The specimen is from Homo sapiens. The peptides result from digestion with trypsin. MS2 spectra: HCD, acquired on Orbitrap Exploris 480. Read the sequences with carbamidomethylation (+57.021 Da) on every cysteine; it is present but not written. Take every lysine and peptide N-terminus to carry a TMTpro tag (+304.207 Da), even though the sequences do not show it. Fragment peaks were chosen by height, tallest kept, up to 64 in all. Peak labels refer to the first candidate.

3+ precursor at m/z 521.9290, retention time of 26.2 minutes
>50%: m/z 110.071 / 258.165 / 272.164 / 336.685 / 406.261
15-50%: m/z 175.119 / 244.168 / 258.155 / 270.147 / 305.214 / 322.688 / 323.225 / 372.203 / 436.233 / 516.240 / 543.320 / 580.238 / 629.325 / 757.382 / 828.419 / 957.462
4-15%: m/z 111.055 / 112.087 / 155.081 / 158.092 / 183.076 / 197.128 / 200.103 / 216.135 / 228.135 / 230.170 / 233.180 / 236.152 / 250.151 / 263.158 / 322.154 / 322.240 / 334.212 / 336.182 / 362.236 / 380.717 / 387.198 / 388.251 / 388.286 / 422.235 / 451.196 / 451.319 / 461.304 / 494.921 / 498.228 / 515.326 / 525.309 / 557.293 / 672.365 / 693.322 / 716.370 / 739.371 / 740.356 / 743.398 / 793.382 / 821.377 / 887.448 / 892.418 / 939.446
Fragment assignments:
175.119 → y1
322.154 → y2
451.196 → y3
580.238 → y4
693.322 → y5
821.377 → y6
892.418 → y7
406.261 → b1
543.320 → b2
272.164 → b2 2+
672.365 → b3
336.685 → b3 2+
743.398 → b4
372.203 → b4 2+
436.233 → b5 2+
557.293 → b7 2+
158.092 → y1-NH3
258.155 → y2-CH4SO
387.198 → y3-CH4SO
516.240 → y4-CH4SO
629.325 → y5-CH4SO
757.382 → y6-CH4SO
828.419 → y7-CH4SO
957.462 → y8-CH4SO
525.309 → b2-H2O
263.158 → b2-H2O 2+
515.326 → a2
200.103 → int(AQ)
110.071 → immonium H
112.087 → immonium R-NH3
305.214 → tag ion
Sequence: THEAQIQ(deam)EM(ox)R [99%]
PTMs: deamidation on Q7 and oxidation on M9 | Molecular formula: C58[13C]7H107N17[15N]2O23S | Precursor error: -2.0 ppm | Intensity explained: 67% | Backbone bonds with an ion: 9 of 9